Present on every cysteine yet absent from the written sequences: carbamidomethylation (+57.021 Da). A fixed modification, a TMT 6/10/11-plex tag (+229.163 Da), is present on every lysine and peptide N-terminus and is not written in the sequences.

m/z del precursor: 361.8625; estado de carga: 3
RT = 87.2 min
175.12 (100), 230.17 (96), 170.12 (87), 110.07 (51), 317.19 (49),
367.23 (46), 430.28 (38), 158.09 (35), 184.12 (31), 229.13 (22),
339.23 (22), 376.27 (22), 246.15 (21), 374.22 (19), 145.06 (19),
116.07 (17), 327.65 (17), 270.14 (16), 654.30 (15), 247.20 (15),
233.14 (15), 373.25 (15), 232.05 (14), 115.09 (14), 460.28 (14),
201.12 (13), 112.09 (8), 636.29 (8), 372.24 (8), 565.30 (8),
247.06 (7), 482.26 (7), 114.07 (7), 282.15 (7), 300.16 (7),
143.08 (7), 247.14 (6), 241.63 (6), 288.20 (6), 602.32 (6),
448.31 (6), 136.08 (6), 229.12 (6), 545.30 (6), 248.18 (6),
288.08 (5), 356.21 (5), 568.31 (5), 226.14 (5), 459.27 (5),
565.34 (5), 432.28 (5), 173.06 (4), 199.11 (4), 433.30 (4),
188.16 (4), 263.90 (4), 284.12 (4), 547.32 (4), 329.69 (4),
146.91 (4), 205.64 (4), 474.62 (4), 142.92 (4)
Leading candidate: HDGDLAAR
Chance of being right: 0.99
Modified residues: only the fixed ones
Formula: C42[13C]4H75N14[15N]O15
Calculated mass: 1082.5672 Da
Share of listed intensity explained: 65%
Backbone bonds with an ion: 7 of 7
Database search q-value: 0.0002
Precursor neutral mass: 1082.566 Da
Interpreted peaks: y1 +R (175.12); y2 +A (246.15); y3 +A (317.19); y4 +L (430.28); y5 +D (545.30); y6 +G (602.32); b1 +H (367.23); b1^2+ (184.12); b2 +D (482.26); b2^2+ (241.63); b3^2+ +G (270.14); b4 +D (654.30); b4^2+ (327.65); y1-NH3 (158.09); y2-NH3 (229.13); y3-NH3 (300.16); b4-H2O (636.29); a1 (339.23); internal-AA-CO (115.09); internal-AA (143.08); internal-DG-CO (145.06); internal-DG (173.06); internal-DL-CO (201.12); internal-DL (229.12); internal-DGD (288.08); immonium H (110.07); immonium R-NH3 (112.09); whole tag (230.17)

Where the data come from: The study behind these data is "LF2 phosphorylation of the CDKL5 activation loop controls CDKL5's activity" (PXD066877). Organism of origin: Chlamydomonas reinhardtii. Recorded for this sample: method: TMT 6-plex, Q Exactive Plus. Enzymatic digestion was performed using trypsin. Fragmentation | HCD.